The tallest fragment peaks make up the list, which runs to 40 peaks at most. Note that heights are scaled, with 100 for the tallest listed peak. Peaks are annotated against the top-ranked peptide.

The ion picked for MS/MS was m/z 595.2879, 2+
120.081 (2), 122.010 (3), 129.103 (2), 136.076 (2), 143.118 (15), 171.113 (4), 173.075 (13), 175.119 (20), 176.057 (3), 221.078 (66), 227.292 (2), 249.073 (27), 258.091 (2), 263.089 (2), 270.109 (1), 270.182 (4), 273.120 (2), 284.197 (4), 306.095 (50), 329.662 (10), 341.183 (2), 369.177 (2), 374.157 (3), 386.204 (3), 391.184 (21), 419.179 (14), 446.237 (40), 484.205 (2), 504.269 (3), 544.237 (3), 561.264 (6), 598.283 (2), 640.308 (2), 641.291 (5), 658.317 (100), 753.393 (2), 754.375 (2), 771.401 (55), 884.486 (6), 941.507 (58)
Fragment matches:
658.317	y6
221.078	a2
941.507	y9
771.401	y7
306.095	b3
446.237	y4
249.073	b2
391.184	a4
175.119	y1
143.118	int. GI-CO
419.179	b4
329.662	y6²⁺
561.264	y5
884.486	y8
641.291	y6-NH3
171.113	int. GI
284.197	int. GIL
270.182	int. VGI
386.204	y7²⁺
544.237	y5-NH3
122.010	a1
754.375	y7-NH3
369.177	int. PDGV
484.205	int. PDGVD
640.308	y6-H2O
273.120	y2-NH3
753.393	y7-H2O
270.109	int. PDG
Candidate sequences:
1) C[Methylthio]VGILPDGVDR: near certain
Explained intensity: 94% | Bond coverage: 7 of 10 | Cleavage: one end was not made by the enzyme | Stretches of unproven order: C1-V2, G8-D10

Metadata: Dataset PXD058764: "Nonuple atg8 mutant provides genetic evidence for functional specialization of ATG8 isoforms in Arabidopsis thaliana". The sample originates from Arabidopsis thaliana. Recorded for this sample: strain: Col-0; material: seedlings, 7-day-old; extract: streptavidin pull-down of biotinylated proteins, on-bead trypsin digest. Digestion: trypsin. The mass spectrometer used was Orbitrap Exploris 480, with HCD as the fragmentation method.